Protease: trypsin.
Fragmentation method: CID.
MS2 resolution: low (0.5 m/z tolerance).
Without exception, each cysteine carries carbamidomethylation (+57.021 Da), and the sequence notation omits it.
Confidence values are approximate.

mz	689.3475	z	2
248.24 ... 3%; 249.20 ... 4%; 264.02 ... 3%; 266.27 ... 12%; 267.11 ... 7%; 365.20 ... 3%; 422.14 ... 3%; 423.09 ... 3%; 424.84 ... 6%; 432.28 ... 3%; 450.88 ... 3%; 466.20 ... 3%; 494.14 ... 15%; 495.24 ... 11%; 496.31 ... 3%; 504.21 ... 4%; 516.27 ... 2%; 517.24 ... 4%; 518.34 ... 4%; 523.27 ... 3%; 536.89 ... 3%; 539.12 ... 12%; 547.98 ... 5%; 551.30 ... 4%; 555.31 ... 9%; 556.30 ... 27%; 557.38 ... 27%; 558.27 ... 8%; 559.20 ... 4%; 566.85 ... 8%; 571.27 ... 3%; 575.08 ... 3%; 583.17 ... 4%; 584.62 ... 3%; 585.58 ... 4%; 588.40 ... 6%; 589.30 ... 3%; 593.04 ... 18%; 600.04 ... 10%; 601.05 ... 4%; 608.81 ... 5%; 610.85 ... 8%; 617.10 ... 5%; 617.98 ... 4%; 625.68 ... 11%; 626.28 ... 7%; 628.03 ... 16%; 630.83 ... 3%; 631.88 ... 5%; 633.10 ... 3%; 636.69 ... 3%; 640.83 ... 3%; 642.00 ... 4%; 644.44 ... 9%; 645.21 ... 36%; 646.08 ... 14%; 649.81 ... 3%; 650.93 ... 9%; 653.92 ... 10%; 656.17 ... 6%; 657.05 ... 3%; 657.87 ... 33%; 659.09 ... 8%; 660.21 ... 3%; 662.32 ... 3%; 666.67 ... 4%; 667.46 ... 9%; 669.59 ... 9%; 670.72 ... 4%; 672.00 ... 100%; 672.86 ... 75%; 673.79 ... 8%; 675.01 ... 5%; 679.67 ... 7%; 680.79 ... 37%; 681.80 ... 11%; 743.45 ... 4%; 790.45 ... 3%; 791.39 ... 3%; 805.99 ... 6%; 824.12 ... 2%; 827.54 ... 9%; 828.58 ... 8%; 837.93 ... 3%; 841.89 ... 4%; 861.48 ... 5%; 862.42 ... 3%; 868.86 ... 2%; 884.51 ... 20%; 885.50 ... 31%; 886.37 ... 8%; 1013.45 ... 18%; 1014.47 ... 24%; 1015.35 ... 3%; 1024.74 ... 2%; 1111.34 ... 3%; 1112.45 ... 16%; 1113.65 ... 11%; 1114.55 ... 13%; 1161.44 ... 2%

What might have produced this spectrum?
GAHVEGPAAAGNGAAK
Probability correct: 99%

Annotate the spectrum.
266.27  b3
365.20  b4
466.20  a5
494.14  b5
517.24  y6
523.27  a6
551.30  b6
571.27  y7-NH3
588.40  y7
589.30  y7 isotope
680.79  precursor-H2O^2+
790.45  b9
827.54  y10
861.48  b10
862.42  b10 isotope
884.51  y11
1013.45  y12
1014.47  b12-H2O
1112.45  y13

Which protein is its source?
Dihydrolipoyl dehydrogenase (CHLRE_01g016514v5, A0A2K3E5S1), residues 558 to 573.

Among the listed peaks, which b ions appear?
b3, b4, b5, b6, b9 and b10.

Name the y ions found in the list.
y6, y7, y10, y11, y12 and y13.

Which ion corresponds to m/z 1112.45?
At m/z 1112.45 the ion is y13, which denotes the last 13 residues (VEGPAAAGNGAAK), charge 1+.